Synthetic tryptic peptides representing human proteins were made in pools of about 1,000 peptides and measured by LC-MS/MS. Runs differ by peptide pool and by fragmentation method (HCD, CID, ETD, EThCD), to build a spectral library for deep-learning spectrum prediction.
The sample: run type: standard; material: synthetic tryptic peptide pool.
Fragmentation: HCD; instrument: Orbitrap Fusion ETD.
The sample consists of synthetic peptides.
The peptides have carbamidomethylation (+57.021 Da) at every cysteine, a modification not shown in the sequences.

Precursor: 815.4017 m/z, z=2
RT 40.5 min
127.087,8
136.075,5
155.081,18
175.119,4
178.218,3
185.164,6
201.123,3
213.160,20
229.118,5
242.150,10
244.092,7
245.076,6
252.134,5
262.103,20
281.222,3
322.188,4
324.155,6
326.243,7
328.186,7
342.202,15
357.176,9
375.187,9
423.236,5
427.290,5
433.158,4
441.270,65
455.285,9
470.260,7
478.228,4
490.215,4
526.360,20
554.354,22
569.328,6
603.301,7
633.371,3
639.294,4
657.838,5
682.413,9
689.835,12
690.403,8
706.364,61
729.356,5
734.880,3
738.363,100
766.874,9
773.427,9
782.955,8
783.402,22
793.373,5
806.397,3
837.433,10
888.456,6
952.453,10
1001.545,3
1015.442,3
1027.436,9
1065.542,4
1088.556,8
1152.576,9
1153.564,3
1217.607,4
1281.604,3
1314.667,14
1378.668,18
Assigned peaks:
* 738.363 = y_13 2+
* 706.364 = y_13-CH4SO 2+
* 783.402 = precursor-CH4SO 2+
* 155.081 = b_2
* 1378.668 = y_12
* 1314.667 = y_12-CH4SO
* 689.835 = y_12 2+
* 837.433 = y_7
* 952.453 = y_8
* 1152.576 = y_10
* 773.427 = y_7-CH4SO
* 766.874 = y_14 2+
* 127.087 = a_2
* 888.456 = y_8-CH4SO
* 324.155 = int. PPE
* 729.356 = y_13-H2O 2+
* 252.134 = b_3
* 423.236 = y_3
* 793.373 = b_8
* 657.838 = y_12-CH4SO 2+
* 1065.542 = y_9
* 639.294 = int. PPESLD
* 478.228 = b_5
* 175.119 = y_1
* 322.188 = y_2
* 1217.607 = y_11-CH4SO
* 1281.604 = y_11
* 1153.564 = y_10 M+1
* 734.880 = y_14-CH4SO 2+
* 1001.545 = y_9-CH4SO
* 633.371 = y_5
* 806.397 = precursor-H2O 2+
Best match: PGPPESLDM[Oxidation]GPLTFR, very strong, 99%
PTMs: oxidation on M9; Molecular formula: C72H112N18O23S; Precursor mass error: +1.2 ppm; Backbone bonds with an ion: 12 of 14; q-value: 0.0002; Neutral mass: 1628.789 Da